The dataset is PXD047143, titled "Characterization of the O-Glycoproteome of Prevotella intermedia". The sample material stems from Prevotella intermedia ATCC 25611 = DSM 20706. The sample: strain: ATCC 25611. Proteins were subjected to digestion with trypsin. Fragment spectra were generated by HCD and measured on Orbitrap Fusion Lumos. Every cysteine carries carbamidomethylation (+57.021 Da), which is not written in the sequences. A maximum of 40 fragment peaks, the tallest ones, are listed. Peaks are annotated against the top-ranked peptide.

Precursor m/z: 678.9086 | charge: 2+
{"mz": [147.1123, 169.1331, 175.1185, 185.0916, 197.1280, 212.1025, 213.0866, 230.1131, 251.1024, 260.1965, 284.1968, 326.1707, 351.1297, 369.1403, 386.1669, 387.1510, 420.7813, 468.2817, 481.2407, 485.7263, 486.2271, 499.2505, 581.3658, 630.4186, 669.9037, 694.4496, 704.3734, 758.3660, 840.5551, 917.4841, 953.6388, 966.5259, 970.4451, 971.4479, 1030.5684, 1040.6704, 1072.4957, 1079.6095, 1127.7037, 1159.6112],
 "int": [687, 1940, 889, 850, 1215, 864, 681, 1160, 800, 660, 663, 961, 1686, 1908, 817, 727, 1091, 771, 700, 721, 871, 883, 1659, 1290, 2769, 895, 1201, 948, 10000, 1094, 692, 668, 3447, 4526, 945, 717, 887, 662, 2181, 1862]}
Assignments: 147.1123 is y1; 212.1025 is b2-H2O; 213.0866 is b2-NH3; 230.1131 is b2; 260.1965 is y2; 386.1669 is b4-H2O; 387.1510 is b4-NH3; 420.7813 is y8++; 468.2817 is internal PLGSI; 499.2505 is b5-H2O; 581.3658 is internal PLGSIL; 630.4186 is y6; 669.9037 is p-H2O++; 840.5551 is y8; 953.6388 is y9; 966.5259 is b10-H2O; 1040.6704 is y10; 1079.6095 is b11-H2O; 1127.7037 is y11
Candidate sequences:
* QTSSLPLGSILIK (confidence 0.99)
Precursor error: +0.2 ppm
Explained intensity: 50%
Bond coverage: 7 of 12
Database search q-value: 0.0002
Measured neutral mass: 1355.803 Da
Order taken from the database: Q1-T2, P6-L7, G8-L11